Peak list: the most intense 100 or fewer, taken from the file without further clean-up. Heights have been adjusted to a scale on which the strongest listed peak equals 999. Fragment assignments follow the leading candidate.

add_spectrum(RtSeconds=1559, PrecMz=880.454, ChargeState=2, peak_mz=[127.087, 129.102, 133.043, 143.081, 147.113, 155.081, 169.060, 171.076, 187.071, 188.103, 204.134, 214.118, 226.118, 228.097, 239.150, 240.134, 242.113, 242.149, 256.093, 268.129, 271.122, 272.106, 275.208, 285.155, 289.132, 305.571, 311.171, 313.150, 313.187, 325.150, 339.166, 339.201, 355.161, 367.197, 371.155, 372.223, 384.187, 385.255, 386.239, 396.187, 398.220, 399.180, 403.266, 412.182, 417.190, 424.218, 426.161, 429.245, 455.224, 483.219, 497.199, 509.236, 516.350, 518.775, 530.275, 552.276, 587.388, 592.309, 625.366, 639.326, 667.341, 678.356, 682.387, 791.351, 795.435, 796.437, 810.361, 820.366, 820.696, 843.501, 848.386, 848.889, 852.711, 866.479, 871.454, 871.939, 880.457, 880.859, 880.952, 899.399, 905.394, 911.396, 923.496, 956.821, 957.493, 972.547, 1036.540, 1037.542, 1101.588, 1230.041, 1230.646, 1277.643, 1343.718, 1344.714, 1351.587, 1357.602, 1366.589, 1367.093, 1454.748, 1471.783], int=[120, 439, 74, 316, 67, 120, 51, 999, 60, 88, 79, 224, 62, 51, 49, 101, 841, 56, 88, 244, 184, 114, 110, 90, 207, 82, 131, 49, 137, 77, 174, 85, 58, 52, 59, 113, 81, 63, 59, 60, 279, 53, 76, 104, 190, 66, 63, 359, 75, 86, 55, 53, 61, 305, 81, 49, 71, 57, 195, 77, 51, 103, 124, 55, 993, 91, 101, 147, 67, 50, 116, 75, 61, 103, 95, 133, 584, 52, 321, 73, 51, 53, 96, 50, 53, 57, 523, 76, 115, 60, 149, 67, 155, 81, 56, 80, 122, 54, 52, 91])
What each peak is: y1 +K (147.113); y2 +K (275.208); y3 +Q (403.266); y4 +L (516.350); y5 +A (587.388); y7 +QQ (843.501); y8 +E (972.547); y9 +E (1101.588); y11 +LE (1343.718); y12 +Q (1471.783); b2 +C[Carbamidomethyl]K (289.132); b3 +Q (417.190); b4 +L (530.275); y1-H2O (129.102); y3-H2O (385.255); y3-NH3 (386.239); y12-NH3 (1454.748); b2-H2O (271.122); b2-NH3 (272.106); b3-H2O (399.180); b7-H2O (899.399); a1 (133.043); p-H2O++ (871.454); p-NH3++ (871.939); p++ (880.457); p++ 13C (880.952); y11 13C (1344.714)
Top candidate: C[Carbamidomethyl]KQLEEEQQALQKK
Chance of being right: 99%
Molecular formula: C73H126N22O26S; Monoisotopic mass: 1758.8934 Da; Intensity explained: 26%; Neutral mass: 1758.893 Da

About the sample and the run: Material from Mus musculus was analysed. Sample details: treatment: pulsed SILAC heavy lysine diet. Digestion enzyme: trypsin. MS/MS fragmentation: HCD.